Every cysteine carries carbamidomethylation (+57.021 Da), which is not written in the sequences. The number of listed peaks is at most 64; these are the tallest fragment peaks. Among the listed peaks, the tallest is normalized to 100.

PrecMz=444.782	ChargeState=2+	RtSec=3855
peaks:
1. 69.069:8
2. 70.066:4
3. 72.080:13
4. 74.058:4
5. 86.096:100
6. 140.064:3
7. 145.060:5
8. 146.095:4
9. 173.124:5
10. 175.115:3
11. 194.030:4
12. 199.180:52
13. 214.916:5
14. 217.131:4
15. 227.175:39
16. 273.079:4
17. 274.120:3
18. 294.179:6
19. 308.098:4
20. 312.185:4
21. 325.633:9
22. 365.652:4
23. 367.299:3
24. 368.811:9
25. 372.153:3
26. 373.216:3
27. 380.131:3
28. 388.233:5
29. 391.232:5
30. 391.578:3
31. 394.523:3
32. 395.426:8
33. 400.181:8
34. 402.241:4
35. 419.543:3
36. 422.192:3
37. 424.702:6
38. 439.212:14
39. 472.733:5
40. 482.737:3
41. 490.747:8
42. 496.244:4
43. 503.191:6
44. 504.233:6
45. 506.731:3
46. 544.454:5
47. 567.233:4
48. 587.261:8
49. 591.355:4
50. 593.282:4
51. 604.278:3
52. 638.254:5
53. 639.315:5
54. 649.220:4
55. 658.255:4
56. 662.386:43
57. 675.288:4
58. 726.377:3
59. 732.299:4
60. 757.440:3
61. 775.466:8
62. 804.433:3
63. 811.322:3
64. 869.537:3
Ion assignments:
P immonium: 70.066
L/I immonium: 86.096
a2: 199.180
b2: 227.175
y2: 294.179
y7^2: 388.233
y3: 391.232
y5: 591.355
y6: 662.386
y7: 775.466
Suggested sequence: ILASIPFK, strong
PTMs: none; Chemical formula: C44H73N9O10; Calculated mass: 887.5480 Da; Explained intensity: 51%; Cleavages seen: 5 of 7

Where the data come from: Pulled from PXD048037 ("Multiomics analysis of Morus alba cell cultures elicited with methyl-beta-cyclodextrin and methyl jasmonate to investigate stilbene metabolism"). Species sampled: Morus alba. Recorded for this sample: material: suspension culture cells; extract: total protein, phenol extraction, tryptic digest. The protein sample was treated with trypsin for digestion. Setup: 6550 iFunnel Q-TOF LC/MS, CID.